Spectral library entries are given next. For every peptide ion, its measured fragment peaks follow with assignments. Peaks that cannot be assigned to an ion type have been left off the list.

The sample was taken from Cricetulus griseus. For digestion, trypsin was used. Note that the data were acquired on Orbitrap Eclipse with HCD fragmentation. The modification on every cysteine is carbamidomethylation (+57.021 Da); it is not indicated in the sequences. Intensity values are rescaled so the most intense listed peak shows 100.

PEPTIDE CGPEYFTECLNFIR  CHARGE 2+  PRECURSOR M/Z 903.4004
- (175.119) 20 (y1)
- (218.058) 12 (b2)
- (284.123) 8 (GPE internal)
- (288.202) 12 (y2)
- (315.113) 11 (b3)
- (375.203) 10 (LNF internal)
- (390.164) 24 (PEY internal)
- (416.160) 8 (a4)
- (426.148) 9 (b4-H2O)
- (435.272) 8 (y3)
- (444.152) 23 (b4)
- (488.285) 13 (LNFI internal)
- (549.315) 8 (y4)
- (579.223) 11 (a5)
- (589.206) 5 (b5-H2O)
- (607.220) 12 (b5)
- (662.401) 8 (y5)
- (754.290) 7 (b6)
- (785.873) 12 (y12-H2O++)
- (794.874) 24 (y12++)
- (822.428) 28 (y6)
- (951.470) 30 (y7)
- (1035.487) 6 (y8-NH3)
- (1052.515) 76 (y8)
- (1199.586) 100 (y9)
- (1362.649) 58 (y10)
- (1491.689) 12 (y11)
- (1588.751) 13 (y12)
Match confidence: 0.99

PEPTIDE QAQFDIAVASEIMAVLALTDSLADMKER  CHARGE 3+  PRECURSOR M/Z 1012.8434
- (242.148) 12 (AVA internal)
- (310.152) 12 (b3-H2O)
- (311.135) 91 (b3-NH3)
- (328.162) 35 (b3)
- (391.159) 20 (QFD internal)
- (563.289) 32 (y4)
- (572.245) 12 (b5-H2O)
- (573.225) 56 (b5-NH3)
- (675.340) 21 (y12++)
- (678.321) 20 (y5)
- (686.319) 38 (b6-NH3)
- (749.362) 29 (y6)
- (757.357) 26 (b7-NH3)
- (816.934) 13 (y15++)
- (862.436) 13 (y7)
- (863.435) 13 (y7 iso1)
- (873.444) 19 (b8)
- (949.473) 43 (y8)
- (1006.846) 18 (prec-H2O+++)
- (1007.160) 22 (prec-NH3+++)
- (1047.026) 18 (y19++)
- (1064.499) 39 (y9)
- (1082.557) 24 (y20++)
- (1132.091) 28 (y21++)
- (1143.527) 15 (b11-NH3)
- (1165.546) 82 (y10)
- (1224.143) 15 (y23++)
- (1278.632) 94 (y11)
- (1349.667) 96 (y12)
- (1355.194) 15 (y25++)
- (1462.754) 100 (y13)
- (1561.821) 42 (y14)
- (1632.872) 27 (y15)
- (1763.905) 36 (y16)
Match confidence: 0.99